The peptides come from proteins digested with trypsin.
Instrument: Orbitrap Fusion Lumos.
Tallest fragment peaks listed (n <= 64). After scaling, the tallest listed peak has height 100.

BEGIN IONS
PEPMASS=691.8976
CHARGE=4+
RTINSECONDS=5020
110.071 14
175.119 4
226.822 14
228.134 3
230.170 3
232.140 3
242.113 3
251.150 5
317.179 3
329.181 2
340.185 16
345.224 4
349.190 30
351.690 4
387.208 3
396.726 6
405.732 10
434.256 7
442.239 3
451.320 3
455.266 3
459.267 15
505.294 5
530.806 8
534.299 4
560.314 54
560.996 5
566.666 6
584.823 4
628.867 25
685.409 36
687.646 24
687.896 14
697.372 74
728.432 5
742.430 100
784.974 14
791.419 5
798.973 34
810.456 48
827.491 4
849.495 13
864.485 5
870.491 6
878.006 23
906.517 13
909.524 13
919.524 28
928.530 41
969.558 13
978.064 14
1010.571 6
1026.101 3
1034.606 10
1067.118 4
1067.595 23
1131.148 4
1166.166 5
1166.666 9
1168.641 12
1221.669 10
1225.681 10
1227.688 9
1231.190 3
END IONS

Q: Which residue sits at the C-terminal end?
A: R, arginine.

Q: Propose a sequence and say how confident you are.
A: [TMTpro]-EAQSALRPVINLTGTVLHTNLGR
Probability: 99%

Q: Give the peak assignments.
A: y1 175.119 | y2 232.140 | y3 345.224 | y4 459.267 | y5 560.314 | y6 697.372 | y6^2+ 349.190 | y7 810.456 | y7^2+ 405.732 | y8 909.524 | y8^2+ 455.266 | y9 1010.571 | y10 1067.595 | y10^2+ 534.299 | y11 1168.641 | y11^2+ 584.823 | y22^2+ 1166.166 | b1 434.256 | b2 505.294 | b5 791.419 | b7^2+ 530.806 | b9^2+ 628.867 | b10^2+ 685.409 | b11^2+ 742.430 | b12^2+ 798.973 | b13^2+ 849.495 | b14^2+ 878.006 | b15^2+ 928.530 | b16^2+ 978.064 | b17^2+ 1034.606 | y4-NH3 442.239 | y6-H2O^2+ 340.185 | y7-H2O^2+ 396.726 | b15-H2O^2+ 919.524 | b16-NH3^2+ 969.558 | b17-NH3^2+ 1026.101 | precursor-NH3^4+ 687.646 | int IN 228.134 | int LH 251.150 | int NLT 329.181 | immonium H 110.071 | precursor-NH3^4+ isotope 687.896 | y22^2+ isotope 1166.666

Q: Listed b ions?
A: b1, b2, b5, b7, b9, b10, b11, b12, b13, b14, b15, b16 and b17.